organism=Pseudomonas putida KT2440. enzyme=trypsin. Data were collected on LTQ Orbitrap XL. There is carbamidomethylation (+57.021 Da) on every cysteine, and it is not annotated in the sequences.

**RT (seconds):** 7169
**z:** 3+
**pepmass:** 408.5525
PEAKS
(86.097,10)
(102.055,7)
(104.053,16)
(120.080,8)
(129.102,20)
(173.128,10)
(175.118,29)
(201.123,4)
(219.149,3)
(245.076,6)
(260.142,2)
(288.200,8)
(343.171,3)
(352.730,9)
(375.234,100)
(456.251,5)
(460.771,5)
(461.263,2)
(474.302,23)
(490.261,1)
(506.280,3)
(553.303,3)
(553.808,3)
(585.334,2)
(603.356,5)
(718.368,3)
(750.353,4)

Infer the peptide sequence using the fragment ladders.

For the precursor at m/z 408.5525 in charge state 3+, the neutral mass is 1222.636 Da.

y ions: C-terminus first, starting mass water plus a proton (19.018):
y1 175.118: +156.100 = R
y2 288.200: +113.082 = L/I
y3 375.234: +87.034 = S
y4 474.302: +99.068 = V
y5 603.356: +129.054 = E
y6 718.368: +115.012 = D
Mass difference, last y ion to MH+: 505.27 = an unassigned stretch

Starting from a proton (1.007), the b series reads from the N-terminus:
b2 260.142: +259.135 = a gap (could be K + M, in either order)
b4 506.280: +246.138 = a gap (could be F + V, in either order)
b6 750.353: +244.073 = a gap (could be D + E, or M(+15.99) + P, in either order)

Sequence with mass gaps: (259.135 Da)(246.138 Da)DEVSLR. Read L as L or I.

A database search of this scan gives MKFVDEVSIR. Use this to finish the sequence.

Gap 259.135 -> MK (259.135)
Gap 246.138 -> FV (246.137)
Calculated mass 1222.638 Da; observed 1222.636 Da.

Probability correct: 98%
Fragment assignments: {"86.10": "immonium L/I", "102.06": "immonium E", "104.05": "immonium M", "120.08": "immonium F", "173.13": "internal SI-CO", "175.12": "y(1)", "201.12": "internal SI", "245.08": "internal DE", "260.14": "b(2)", "288.20": "y(2)", "375.23": "y(3)", "474.30": "y(4)", "490.26": "internal KFVD", "506.28": "b(4)", "585.33": "y(5)-H2O", "603.36": "y(5)", "718.37": "y(6)", "750.35": "b(6)"}